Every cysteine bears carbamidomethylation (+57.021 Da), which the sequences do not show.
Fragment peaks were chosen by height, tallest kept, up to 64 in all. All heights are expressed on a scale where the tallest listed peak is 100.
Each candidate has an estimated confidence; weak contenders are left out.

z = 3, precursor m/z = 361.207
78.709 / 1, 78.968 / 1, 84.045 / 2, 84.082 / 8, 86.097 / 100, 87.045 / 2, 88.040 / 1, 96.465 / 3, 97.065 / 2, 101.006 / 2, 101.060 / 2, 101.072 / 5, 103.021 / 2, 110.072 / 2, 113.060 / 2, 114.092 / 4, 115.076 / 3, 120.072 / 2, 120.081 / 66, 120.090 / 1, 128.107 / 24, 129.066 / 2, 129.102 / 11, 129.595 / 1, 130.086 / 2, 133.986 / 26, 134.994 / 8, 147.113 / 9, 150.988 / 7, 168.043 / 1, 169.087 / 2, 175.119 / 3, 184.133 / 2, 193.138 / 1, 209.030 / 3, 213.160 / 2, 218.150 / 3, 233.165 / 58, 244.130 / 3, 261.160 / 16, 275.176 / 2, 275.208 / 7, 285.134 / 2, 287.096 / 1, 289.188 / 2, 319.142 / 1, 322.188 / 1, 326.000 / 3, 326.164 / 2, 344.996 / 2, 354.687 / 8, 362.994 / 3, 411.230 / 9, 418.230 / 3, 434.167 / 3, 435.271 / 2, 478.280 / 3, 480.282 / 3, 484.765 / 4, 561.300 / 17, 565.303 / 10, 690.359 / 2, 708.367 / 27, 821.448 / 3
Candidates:
1. LFLFGNDKK, near certain, 99%
Modified residues: none | Monoisotopic mass: 1080.5968 Da | Intensity explained: 69% | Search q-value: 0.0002 | From protein: Lpd-9 (WBGene00278483, A0A454XYQ3) | Residues: 54-62 | Species: Pristionchus pacificus | Measured neutral mass: 1080.599 Da
Peaks accounted for: {"y1": 147.11, "y2": 275.21, "y5": 561.30, "y6": 708.37, "y6^2+": 354.69, "y7": 821.45, "y7^2+": 411.23, "y8^2+": 484.77, "b2": 261.16, "y1-H2O": 129.10, "y1-NH3": 130.09, "y2-NH3^2+": 129.60, "y4-NH3^2+": 244.13, "y6-H2O": 690.36, "a2": 233.17, "internal FGN": 319.14, "internal FGND": 434.17, "imm. K-NH3": 84.08, "imm. L/I": 86.10, "imm. D": 88.04, "imm. F": 120.08}

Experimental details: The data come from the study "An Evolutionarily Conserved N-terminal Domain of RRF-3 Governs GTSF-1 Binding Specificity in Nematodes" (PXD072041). Organisms in this study: Caenorhabditis briggsae and Pristionchus pacificus. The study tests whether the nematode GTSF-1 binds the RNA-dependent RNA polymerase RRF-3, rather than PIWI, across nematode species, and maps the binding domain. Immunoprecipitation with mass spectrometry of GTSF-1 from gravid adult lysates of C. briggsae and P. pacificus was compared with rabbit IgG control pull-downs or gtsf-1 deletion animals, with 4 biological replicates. Experimental condition: material: whole animals (gravid adults); genotype: wild type; treatment: IgG control (rabbit IgG); time: adult; extract: immunoprecipitation. For digestion, trypsin was used. Peptides were fragmented with HCD and the spectra were recorded on Q Exactive Plus.